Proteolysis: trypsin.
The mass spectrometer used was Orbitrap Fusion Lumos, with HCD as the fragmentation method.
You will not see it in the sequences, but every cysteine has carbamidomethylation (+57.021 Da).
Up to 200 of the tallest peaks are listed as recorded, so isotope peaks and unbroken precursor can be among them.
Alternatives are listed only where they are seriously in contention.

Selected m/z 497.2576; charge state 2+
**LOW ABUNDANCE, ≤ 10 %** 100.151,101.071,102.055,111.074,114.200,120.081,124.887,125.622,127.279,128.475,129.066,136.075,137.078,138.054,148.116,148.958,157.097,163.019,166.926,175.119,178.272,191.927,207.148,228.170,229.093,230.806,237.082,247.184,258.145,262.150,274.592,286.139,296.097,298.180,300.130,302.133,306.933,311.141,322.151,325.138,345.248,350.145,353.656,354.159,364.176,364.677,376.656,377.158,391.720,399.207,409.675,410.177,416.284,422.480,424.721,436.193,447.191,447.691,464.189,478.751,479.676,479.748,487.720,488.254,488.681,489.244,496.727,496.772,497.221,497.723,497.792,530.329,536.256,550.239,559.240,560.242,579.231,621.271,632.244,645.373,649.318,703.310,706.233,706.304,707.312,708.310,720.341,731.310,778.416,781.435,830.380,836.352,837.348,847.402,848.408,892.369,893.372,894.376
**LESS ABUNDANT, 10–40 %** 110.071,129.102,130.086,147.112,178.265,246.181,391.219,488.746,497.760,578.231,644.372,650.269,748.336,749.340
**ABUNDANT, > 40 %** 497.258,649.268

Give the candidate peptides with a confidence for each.
[-17.0265]-QTHNNAVVK
Certainty: 0.99

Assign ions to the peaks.
prec 2+: 497.258
b6: 649.268
b7: 748.336
y1: 147.112
prec 2+ isotope: 497.760
y1-H2O: 129.102
y2: 246.181
y1-NH3: 130.086
y6: 644.372
b5: 578.231
b6 isotope: 650.269
y7 2+: 391.219
imm(H): 110.071
b7 isotope: 749.340
prec-NH3 2+: 488.746
b3: 350.145
a7: 720.341
b8: 847.402
b4: 464.189
b6 2+: 325.138
a3: 322.151
b7-NH3: 731.310
y7 2+ isotope: 391.720
b5 isotope: 579.231
b6-NH3: 632.244
y5: 530.329
y2-H2O: 228.170
a6: 621.271
a4: 436.193
y6 isotope: 645.373
b8 isotope: 848.408
y3: 345.248
prec-NH3 2+ isotope: 489.244
int(NNA): 300.130
b8-NH3: 830.380
a5: 550.239
y7: 781.435
y4: 416.284
imm(Q): 101.071
y1 isotope: 148.116
prec-H2O 2+: 488.254
int(NN): 229.093
y2 isotope: 247.184
imm(H) isotope: 111.074
Probable co-eluting peptide: VGEFCHSR [z=2] - b2 157.097, y1 175.119, y2 262.150, b3 286.139, y3 399.207, y4 559.240, y5 706.304, y7 892.369